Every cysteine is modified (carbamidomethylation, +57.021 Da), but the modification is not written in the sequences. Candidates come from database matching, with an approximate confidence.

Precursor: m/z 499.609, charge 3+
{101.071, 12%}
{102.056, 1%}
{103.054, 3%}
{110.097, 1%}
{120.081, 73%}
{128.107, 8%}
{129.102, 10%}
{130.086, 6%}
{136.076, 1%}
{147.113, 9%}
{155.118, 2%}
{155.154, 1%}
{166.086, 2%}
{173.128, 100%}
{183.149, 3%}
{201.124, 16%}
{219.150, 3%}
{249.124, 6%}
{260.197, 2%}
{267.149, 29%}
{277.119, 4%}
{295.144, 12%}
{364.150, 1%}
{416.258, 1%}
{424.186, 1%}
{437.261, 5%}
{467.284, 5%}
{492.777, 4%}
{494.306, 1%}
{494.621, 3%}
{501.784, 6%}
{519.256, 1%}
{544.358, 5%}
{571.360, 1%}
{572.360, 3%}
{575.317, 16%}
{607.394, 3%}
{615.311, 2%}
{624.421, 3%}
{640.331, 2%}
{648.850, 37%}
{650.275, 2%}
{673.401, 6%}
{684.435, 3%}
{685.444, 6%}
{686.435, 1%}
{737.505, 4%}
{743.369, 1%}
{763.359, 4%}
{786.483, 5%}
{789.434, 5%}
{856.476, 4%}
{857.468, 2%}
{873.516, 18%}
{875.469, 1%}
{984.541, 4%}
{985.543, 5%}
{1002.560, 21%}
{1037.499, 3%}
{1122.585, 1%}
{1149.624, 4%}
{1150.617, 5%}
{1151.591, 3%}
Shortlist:
* TVFFESLERQLK: 99%
Calculated mass: 1495.8035 Da; Share of listed intensity explained: 82%; Organism: Homo sapiens; Residues the ladder does not order: T1-V2, R9-Q10
Peak annotations:
* 101.071 = imm(Q)
* 102.056 = imm(E)
* 120.081 = imm(F)
* 129.102 = y1-H2O
* 130.086 = y1-NH3
* 147.113 = y1
* 173.128 = a2
* 201.124 = b2
* 249.124 = internal-FE-CO
* 260.197 = y2
* 267.149 = internal-FF-CO
* 277.119 = internal-FE
* 295.144 = internal-FF
* 364.150 = internal-FES
* 424.186 = internal-FFE
* 437.261 = y7++
* 492.777 = y8-H2O++
* 501.784 = y8++
* 544.358 = y4
* 575.317 = y9++
* 648.850 = y10++
* 673.401 = y5
* 786.483 = y6
* 873.516 = y7
* 984.541 = y8-H2O
* 1002.560 = y8
* 1149.624 = y9
* 1150.617 = y9 isotope

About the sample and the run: Origin (species): Homo sapiens. Conditions of this sample: method: Q Exactive, LC-MS/MS. Enzymatic digestion was performed using trypsin. Peptide fragmentation: HCD.